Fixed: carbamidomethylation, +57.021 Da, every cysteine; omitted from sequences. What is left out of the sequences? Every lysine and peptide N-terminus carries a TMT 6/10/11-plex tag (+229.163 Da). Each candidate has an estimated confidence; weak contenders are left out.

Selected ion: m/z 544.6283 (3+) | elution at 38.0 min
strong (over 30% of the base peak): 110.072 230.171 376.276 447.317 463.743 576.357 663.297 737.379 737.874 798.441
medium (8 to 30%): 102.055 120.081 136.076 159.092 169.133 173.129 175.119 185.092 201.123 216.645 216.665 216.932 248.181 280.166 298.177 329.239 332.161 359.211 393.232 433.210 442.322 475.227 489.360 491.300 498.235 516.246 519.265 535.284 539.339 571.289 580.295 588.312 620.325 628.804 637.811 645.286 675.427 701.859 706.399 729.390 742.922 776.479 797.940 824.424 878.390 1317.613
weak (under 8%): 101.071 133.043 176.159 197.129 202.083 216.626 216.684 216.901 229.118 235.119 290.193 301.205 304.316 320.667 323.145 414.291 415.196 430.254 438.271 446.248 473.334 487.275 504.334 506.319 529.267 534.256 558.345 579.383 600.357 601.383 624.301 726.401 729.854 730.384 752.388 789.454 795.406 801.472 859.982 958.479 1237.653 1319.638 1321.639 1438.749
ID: YLAEVAAGDDK with a sodium ion in place of a proton (+21.982 Da) (unlocalised)
Estimated probability: 0.90
From protein: 14-3-3 protein zeta/delta (Ywhaz, P63102)
Matched peaks:
m/z 376.28: y1
m/z 230.17: tag ion
m/z 463.74: y7^2
m/z 706.40: b4
m/z 136.08: Imm-Y
m/z 491.30: y2
m/z 102.06: Imm-E
m/z 393.23: b1
m/z 620.33: y10^2
m/z 506.32: b2

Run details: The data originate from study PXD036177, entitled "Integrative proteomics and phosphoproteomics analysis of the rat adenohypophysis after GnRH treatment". Species of origin: Rattus norvegicus. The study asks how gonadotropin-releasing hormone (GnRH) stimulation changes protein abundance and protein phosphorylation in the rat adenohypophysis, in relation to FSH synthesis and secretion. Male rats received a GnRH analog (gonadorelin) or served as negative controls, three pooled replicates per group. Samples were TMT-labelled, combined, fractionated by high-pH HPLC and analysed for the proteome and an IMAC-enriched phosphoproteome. Recorded for this sample: material: adenohypophysis; multiplexed conditions: negative control and GnRH (gonadorelin) treated. Digestion enzyme: trypsin. MS2 spectra: HCD, acquired on Q Exactive HF.